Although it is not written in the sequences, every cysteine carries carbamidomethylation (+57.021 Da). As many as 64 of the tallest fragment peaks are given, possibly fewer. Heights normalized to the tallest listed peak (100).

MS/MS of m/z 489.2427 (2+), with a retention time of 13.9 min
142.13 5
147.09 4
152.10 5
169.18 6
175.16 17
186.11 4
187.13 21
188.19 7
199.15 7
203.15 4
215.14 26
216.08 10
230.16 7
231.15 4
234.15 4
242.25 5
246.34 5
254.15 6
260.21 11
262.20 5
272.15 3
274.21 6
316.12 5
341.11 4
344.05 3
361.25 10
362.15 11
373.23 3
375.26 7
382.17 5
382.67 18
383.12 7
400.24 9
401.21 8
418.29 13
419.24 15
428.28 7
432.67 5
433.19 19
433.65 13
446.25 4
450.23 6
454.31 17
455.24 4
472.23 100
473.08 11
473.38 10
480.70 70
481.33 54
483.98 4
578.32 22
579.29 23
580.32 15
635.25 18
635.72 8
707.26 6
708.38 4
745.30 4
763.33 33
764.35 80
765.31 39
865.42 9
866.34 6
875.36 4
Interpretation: LTGQCGSVR [99%]
Mods: only the fixed ones
Molecular formula: C38H68N14O14S
Theoretical neutral mass: 976.4760 Da
Precursor mass error: -5.3 ppm
Share of listed intensity explained: 31%
Bond coverage: 8 of 8
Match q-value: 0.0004
Source protein: Small ribosomal subunit protein uS5 (AB1Y20_004069, A0AB34J8R8)
Residues: 172-180
Species: Prymnesium parvum
Observed mass: 976.471 Da
Annotated peaks:
175.16  y1
274.21  y2
361.25  y3
418.29  y4
578.32  y5
763.33  y7
382.67  y7++
433.19  y8++
215.14  b2
272.15  b3
400.24  b4
745.30  y7-H2O
254.15  b3-H2O
187.13  a2
480.70  p-H2O++

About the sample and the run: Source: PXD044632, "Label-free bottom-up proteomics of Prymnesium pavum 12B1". Species: Prymnesium parvum. Recorded for this sample: strain: 12B1; material: lyophilized cell pellet; extract: tryptic peptides (urea/SDS lysate). The protease here was trypsin. Instrument and fragmentation method: Orbitrap Fusion, CID. Fragment tolerance: 0.5 m/z.